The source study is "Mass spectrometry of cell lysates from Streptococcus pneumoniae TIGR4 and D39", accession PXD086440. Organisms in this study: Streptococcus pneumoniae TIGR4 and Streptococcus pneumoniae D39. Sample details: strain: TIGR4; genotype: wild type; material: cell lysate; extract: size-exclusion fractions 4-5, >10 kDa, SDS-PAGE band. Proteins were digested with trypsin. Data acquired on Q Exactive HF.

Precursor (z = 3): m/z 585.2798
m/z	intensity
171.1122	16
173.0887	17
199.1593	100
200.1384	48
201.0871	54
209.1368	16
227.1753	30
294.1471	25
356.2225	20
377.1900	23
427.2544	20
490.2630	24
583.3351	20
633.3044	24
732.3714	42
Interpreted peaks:
* 227.1753 = b2
* 294.1471 = y2
* 356.2225 = b3
* 427.2544 = b4
Assignment: LIEAVAETDEELM(ox)M(ox)K
Match confidence: 90%
Modifications: oxidation on M13 and oxidation on M14 | Chemical formula: C73H124N16O29S2 | Share of listed intensity explained: 20% | Bond coverage: 4 of 14 | Protein: Elongation factor G (fusA, Q04MH7) | Residues: 214-228 | Protein's organism: Streptococcus pneumoniae | Measured neutral mass: 1752.818 Da | Order taken from the database: V5-M13, M14-K15